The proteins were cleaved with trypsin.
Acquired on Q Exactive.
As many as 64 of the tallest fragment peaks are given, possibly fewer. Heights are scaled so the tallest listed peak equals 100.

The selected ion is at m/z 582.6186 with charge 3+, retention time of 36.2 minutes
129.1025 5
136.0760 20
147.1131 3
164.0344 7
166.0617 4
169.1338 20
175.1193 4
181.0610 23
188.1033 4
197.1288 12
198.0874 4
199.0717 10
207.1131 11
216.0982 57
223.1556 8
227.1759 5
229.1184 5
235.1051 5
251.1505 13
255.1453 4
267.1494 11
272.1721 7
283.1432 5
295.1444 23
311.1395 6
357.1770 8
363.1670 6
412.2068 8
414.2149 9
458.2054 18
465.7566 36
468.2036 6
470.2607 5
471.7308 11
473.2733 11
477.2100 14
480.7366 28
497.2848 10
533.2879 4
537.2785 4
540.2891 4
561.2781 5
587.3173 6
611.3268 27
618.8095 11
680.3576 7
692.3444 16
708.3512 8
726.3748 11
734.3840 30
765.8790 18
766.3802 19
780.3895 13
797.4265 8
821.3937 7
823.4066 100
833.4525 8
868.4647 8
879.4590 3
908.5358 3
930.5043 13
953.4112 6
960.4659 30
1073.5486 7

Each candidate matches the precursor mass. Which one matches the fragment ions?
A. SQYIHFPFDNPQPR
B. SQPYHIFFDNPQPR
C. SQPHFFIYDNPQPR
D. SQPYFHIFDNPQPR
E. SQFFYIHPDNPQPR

Best fit: E
The counts of b and y ions that match are 7 for A, 7 for B, 7 for C, 7 for D and 15 for E.

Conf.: 0.99
Ions assigned: [(136.0760, "imm Y"), (175.1193, "y1"), (188.1033, "a2"), (198.0874, "b2-H2O"), (199.0717, "b2-NH3"), (216.0982, "b2"), (223.1556, "IH-CO internal"), (251.1505, "IH internal"), (255.1453, "y2-NH3"), (267.1494, "FF-CO internal"), (272.1721, "y2"), (283.1432, "FY-CO internal"), (295.1444, "FF internal"), (311.1395, "FY internal"), (363.1670, "b3"), (412.2068, "y7²⁺"), (414.2149, "YIH internal"), (458.2054, "FFY internal"), (471.7308, "y8-H2O²⁺"), (480.7366, "y8²⁺"), (497.2848, "y4"), (537.2785, "y9²⁺"), (561.2781, "FYIH internal"), (611.3268, "y5"), (618.8095, "y10²⁺"), (692.3444, "y11²⁺"), (765.8790, "y12²⁺"), (766.3802, "y12²⁺ isotope"), (821.3937, "y13-NH3²⁺"), (823.4066, "y7"), (960.4659, "y8"), (1073.5486, "y9")]
Probable second peptide in the scan: FSPVFNPATGK, 2+, precursor 582.81. Ions: y1 147.1131, b2 235.1051, y5 473.2733, y6 587.3173, y7 734.3840, y8 833.4525, y9 930.5043